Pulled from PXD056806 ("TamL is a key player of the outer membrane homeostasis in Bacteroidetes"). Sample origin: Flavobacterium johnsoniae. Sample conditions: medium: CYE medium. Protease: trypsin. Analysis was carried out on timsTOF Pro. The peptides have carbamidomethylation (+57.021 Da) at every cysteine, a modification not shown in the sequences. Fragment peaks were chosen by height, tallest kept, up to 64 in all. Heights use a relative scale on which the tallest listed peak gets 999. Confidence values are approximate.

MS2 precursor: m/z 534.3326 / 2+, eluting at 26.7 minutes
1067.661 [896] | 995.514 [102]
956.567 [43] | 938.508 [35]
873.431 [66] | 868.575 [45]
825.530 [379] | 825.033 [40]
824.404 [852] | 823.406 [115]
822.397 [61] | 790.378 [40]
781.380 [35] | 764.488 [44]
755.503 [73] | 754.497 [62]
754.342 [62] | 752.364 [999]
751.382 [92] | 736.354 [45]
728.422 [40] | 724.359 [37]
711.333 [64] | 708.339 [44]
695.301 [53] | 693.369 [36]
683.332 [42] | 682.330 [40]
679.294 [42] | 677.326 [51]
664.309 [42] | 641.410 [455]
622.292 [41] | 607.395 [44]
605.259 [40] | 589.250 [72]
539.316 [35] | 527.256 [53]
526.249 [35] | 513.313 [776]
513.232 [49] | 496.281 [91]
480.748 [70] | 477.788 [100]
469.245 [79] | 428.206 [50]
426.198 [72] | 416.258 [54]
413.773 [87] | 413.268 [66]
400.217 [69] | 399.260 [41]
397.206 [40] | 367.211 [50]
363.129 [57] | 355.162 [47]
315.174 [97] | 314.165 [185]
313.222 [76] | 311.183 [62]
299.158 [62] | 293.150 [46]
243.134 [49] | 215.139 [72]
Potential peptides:
1. IEALKPIQR (very high)
Mods: none
Chemical formula: C48H86N14O13
Monoisotopic mass: 1066.6499 Da
Precursor error: +0.7 ppm
Matched intensity: 39%
Bonds covered: 6 of 8
Measured neutral mass: 1066.651 Da
Order taken from the database: I7-R9
Ion assignments:
416.258: y3
513.313: y4
641.410: y5
754.497: y6
825.530: y7
413.268: y7^2+
477.788: y8^2+
243.134: b2
496.281: y4-NH3
215.139: a2
1067.661: p
313.222: ALK internal